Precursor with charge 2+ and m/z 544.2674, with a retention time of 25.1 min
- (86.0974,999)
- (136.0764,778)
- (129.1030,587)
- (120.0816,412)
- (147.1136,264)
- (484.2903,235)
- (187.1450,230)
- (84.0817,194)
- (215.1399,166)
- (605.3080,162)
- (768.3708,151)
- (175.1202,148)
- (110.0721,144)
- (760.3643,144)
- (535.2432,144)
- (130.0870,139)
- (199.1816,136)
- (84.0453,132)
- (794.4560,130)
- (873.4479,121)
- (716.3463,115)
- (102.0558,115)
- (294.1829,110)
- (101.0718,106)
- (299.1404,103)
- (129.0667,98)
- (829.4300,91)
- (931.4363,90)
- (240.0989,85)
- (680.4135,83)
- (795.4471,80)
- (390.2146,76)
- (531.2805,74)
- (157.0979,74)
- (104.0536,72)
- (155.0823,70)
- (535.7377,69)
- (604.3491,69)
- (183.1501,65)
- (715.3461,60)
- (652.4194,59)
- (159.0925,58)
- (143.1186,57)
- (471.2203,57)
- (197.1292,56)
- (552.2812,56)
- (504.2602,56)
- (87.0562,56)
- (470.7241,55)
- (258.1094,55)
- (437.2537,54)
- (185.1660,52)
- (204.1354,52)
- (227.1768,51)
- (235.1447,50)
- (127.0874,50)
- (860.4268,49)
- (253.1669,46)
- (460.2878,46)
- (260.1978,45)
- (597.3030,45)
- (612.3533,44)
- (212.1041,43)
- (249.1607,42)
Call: GVYYTNWGK
Chance of being right: 0.99
Alternative assignments: none close
Mods: none | Error: +6.2 ppm | Protein match: Macrophage mannose receptor 1 (MRC1, A0A3Q2KUR5) | Species: Equus caballus | Neutral mass: 1086.520 Da | Order taken from the database: G1-V2
Fragment annotation: 147.1136 (y1 +K) | 204.1354 (y2 +G) | 390.2146 (y3 +W) | 504.2602 (y4 +N) | 605.3080 (y5 +T) | 768.3708 (y6 +Y) | 931.4363 (y7 +Y) | 157.0979 (b2 +GV) | 130.0870 (y1-NH3) | 129.1030 (a2) | 84.0817 (K-NH3 immonium) | 87.0562 (N immonium) | 136.0764 (Y immonium) | 159.0925 (W immonium)

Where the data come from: The sample derives from Equus caballus. Recorded for this sample: material: airway mucus from bronchoalveolar lavage fluid; extract: Alcian Blue precipitated mucus pellet, FASP tryptic digest. Proteins were subjected to digestion with trypsin. Fragmentation was carried out by HCD, with Q Exactive HF as the instrument.